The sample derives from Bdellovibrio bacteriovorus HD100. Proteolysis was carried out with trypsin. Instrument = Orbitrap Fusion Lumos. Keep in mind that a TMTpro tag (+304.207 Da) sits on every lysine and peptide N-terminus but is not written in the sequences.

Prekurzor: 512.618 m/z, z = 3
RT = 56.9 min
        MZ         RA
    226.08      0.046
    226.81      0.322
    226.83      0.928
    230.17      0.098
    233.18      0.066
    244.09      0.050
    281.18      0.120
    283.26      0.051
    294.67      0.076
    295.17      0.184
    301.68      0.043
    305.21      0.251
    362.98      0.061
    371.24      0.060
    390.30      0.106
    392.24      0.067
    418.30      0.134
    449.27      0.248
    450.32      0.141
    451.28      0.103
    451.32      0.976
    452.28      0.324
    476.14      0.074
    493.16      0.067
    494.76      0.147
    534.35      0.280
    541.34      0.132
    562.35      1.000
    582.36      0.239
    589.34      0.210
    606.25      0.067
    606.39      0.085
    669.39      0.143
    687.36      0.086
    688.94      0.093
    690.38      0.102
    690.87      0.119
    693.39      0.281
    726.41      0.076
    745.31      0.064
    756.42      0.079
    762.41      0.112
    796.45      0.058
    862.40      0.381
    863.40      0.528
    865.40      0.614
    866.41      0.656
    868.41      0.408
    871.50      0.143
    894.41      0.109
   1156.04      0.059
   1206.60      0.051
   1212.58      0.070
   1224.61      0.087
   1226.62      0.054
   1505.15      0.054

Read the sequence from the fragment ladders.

Neutral precursor mass: 1534.832 Da, from m/z 512.618 at charge 3+.

For the y series, read from the C-terminus and start from water plus a proton (19.018):
y1 451.32: +432.30 = K(+304.21)
y2 582.36: +131.04 = M
y3 669.39: +87.03 = S
y4 756.42: +87.03 = S
Step from the final y ion to the whole peptide (MH+): 779.42 = residues left unassigned

With a proton (1.007) as the starting point, the b ladder from the N-terminus reads:
b1 392.24: +391.23 = S with the terminal +304.21
b2 449.27: +57.03 = G
b3 562.35: +113.08 = L/I
b4 693.39: +131.04 = M

b 693.39 plus y 756.42 differs from the neutral mass plus two protons by 87.04 = S

The match is the peptide SGLMSSSMK. Its calculated mass is 1534.834 Da. The mass differences alone cannot distinguish L from I.

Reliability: confident, 99%
Explained peaks:
whole tag	305.21
b1	392.24
b2	449.27
y1	451.32
a3	534.35
b3	562.35
y2	582.36
y3	669.39
b4	693.39
y4	756.42
b5-H2O	762.41